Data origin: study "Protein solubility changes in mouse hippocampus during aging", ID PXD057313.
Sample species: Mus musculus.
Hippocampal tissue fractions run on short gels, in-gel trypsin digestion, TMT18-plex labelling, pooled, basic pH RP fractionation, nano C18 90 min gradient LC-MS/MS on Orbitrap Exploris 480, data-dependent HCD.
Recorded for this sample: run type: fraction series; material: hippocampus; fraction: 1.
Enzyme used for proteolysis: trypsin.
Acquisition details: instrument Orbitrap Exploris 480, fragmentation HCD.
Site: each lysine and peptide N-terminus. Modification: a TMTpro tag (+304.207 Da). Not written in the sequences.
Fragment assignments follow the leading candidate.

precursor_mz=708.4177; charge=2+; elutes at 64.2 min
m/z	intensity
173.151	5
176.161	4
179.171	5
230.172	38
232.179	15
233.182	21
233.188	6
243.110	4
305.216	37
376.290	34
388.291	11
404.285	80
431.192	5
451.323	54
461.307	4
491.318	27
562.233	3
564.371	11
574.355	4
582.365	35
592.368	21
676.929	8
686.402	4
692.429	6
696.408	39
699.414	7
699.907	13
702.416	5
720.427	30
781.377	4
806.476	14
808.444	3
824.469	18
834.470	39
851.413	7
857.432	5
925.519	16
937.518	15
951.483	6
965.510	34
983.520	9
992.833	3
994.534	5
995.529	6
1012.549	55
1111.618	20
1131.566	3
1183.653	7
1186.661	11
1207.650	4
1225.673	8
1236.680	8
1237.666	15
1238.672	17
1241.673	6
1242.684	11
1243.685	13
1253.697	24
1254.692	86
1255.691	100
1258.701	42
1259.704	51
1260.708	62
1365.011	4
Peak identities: internal QN = 243.110, intact tag = 305.216, a1 = 376.290, b1 = 404.285, internal STQN = 431.192, y1 = 451.323, b2 = 491.318, a3 = 564.371, b3-18 = 574.355, y2 = 582.365, b3 = 592.368, a4 = 692.429, y3 = 696.408, prec-18^2 = 699.414, prec-17^2 = 699.907, b4-18 = 702.416, b4 = 720.427, a5 = 806.476, y4 = 824.469, b5 = 834.470, y5 = 925.519, a6 = 937.518, b6 = 965.510, y6-18 = 994.534, y6-17 = 995.529, y6 = 1012.549
Call: VSTQNMK
Reliability: 99%
Runners-up: nothing close
Modifications: only the fixed ones
Formula: C48[13C]14H108N12[15N]4O18S
Calculated monoisotopic mass: 1414.8099 Da
Precursor error: +7.7 ppm
Matched intensity: 48%
Cleavages seen: 6 of 6
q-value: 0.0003
Taxon: Mus musculus
Observed mass: 1414.821 Da
Order taken from the database: none